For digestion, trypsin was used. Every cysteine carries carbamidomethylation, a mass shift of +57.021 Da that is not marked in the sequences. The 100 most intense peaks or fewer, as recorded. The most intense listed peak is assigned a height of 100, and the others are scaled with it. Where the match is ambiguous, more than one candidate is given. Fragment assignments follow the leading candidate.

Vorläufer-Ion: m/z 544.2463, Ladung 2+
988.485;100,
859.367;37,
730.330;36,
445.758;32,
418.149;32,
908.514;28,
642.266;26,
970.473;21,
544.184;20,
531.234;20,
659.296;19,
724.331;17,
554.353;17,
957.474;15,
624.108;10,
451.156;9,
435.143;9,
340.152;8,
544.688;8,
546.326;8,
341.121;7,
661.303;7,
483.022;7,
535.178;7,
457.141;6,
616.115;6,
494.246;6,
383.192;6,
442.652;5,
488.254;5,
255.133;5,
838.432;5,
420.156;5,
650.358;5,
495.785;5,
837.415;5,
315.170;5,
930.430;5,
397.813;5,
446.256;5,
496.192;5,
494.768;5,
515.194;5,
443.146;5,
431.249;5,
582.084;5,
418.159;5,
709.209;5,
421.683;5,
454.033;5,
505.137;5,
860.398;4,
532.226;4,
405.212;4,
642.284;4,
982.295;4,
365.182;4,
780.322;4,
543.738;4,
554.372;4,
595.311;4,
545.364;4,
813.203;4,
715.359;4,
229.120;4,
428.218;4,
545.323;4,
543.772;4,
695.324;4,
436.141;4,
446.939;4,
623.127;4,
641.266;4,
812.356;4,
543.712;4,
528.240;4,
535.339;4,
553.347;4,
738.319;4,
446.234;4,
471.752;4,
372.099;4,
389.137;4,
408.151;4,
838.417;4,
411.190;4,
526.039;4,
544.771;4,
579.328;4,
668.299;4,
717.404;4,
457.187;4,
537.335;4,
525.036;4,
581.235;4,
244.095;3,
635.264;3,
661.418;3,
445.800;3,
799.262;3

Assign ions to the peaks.
229.120 [b2], 340.152 [b3-H2O], 411.190 [b4-H2O], 418.149 [y2], 421.683 [y6-NH3(2+)], 428.218 [int(VEAQ)], 531.234 [y3], 642.266 [y4-NH3], 659.296 [y4], 730.330 [y5], 859.367 [y6]

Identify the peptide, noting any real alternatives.
EVEAQIY(+79.97)R
Confidence in the match: very high, 99%

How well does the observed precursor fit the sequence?
From the calculated m/z, 544.2446, an error of +3.1 ppm follows.

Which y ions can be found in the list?
y2, y3, y4, y5 and y6.

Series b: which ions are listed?
b2.

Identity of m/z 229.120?
m/z 229.120, ion b2, the first 2 residues (EV), charge 1+.